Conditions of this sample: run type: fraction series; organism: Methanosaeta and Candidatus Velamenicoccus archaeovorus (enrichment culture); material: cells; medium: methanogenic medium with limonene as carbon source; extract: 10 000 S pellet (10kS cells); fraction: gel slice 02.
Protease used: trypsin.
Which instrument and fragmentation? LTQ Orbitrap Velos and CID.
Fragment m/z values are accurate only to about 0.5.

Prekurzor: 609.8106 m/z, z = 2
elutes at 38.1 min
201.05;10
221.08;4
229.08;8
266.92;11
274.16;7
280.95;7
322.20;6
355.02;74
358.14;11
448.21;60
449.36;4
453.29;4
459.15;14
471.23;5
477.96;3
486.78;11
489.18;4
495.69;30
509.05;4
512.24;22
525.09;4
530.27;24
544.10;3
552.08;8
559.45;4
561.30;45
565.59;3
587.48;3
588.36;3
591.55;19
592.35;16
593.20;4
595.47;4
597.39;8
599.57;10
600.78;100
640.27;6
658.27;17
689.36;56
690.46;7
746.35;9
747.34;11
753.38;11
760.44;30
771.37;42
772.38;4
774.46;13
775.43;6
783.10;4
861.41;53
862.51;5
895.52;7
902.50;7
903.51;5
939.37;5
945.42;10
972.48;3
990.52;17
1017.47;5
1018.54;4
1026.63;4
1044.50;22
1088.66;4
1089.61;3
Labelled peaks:
  274.16 y2
  448.21 y3
  561.30 y4
  689.36 y5
  760.44 y6
  861.41 y7
  990.52 y8
  495.69 y8^2
  229.08 b2
  358.14 b3
  459.15 b4
  530.27 b5
  658.27 b6
  771.37 b7
  945.42 b8
  1044.50 b9
  972.48 y8-H2O
  486.78 y8-H2O^2
  512.24 b5-H2O
  640.27 b6-H2O
  753.38 b7-H2O
  1026.63 b9-H2O
  201.05 a2
  600.78 parent-H2O^2
  449.36 y3 M+1
  690.46 y5 M+1
  772.38 b7 M+1
  862.51 y7 M+1
Call: DLETAQIC[Propionamide]VR
Confidence: 99%
Chemical formula: C50H87N15O18S
Monoisotopic mass: 1217.6074 Da
Precursor mass error: -0.6 ppm
Matched intensity: 68%
Bonds covered: 8 of 9
Precursor neutral mass: 1217.607 Da
Order taken from the database: D1-L2